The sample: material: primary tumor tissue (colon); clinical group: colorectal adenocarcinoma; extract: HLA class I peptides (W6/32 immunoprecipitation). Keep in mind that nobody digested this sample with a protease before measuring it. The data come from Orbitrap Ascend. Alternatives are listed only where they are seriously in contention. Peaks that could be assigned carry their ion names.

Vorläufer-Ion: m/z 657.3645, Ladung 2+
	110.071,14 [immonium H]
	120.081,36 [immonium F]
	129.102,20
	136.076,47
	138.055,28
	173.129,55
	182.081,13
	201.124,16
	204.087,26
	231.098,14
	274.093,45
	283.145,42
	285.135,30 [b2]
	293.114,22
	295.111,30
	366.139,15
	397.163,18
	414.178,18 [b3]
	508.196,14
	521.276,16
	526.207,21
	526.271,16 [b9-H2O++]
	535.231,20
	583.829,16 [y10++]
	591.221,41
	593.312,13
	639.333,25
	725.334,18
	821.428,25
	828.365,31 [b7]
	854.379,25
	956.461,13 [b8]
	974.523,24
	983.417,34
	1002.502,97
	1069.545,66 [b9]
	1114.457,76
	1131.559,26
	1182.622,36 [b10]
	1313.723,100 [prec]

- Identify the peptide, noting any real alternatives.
  * FHEQTGQKLLL | 99%

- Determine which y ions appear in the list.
  y10.

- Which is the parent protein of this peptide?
  Microtubule-actin cross-linking factor 1, isoforms 1/2/3/4/5 (MACF1, Q9UPN3), residues 2303 to 2313.